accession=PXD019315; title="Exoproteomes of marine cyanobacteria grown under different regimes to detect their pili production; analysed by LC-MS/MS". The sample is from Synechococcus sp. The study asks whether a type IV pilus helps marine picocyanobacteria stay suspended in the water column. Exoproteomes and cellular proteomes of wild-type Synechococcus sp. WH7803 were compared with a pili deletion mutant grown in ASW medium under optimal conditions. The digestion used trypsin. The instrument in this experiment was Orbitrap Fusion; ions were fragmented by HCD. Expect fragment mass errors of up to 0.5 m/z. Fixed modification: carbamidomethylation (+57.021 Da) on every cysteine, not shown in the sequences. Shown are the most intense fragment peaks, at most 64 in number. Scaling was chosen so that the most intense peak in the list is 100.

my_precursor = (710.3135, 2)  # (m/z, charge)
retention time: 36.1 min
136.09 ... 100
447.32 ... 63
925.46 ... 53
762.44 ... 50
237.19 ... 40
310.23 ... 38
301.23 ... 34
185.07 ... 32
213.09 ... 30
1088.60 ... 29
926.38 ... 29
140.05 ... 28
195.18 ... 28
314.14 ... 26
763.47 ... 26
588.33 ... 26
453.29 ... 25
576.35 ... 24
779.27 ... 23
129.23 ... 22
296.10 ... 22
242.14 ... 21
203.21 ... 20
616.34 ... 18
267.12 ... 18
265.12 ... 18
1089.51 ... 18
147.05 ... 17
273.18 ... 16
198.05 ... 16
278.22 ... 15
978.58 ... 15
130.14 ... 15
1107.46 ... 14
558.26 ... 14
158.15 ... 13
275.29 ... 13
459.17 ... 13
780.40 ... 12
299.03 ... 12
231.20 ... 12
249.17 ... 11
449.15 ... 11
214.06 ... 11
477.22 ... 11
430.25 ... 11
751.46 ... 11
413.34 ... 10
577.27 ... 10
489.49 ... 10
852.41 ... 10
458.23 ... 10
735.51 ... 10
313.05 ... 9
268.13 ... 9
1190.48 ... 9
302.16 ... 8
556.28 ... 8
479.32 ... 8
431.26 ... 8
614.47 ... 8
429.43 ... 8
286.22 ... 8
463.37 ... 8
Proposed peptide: ETTYYWEHYK
Match probability: 99%
PTMs: none
Formula: C68H86N14O20
Monoisotopic mass: 1418.6143 Da
Backbone bonds with an ion: 8 of 9
Residues whose order the peaks leave open: E1-T2
Fragment annotation:
- y(1), 147.05
- y(2), 310.23
- y(3), 447.32
- y(4), 576.35
- y(5), 762.44
- y(6), 925.46
- y(6)^2, 463.37
- y(7), 1088.60
- b(2), 231.20
- y(1)-H2O, 129.23
- y(3)-H2O, 429.43
- y(3)-NH3, 430.25
- b(2)-H2O, 213.09
- b(3)-H2O, 314.14
- b(4)-H2O, 477.22
- a(2), 203.21
- imm Y, 136.09
- y(4) M+1, 577.27
- y(5) M+1, 763.47
- y(6) M+1, 926.38
- y(7) M+1, 1089.51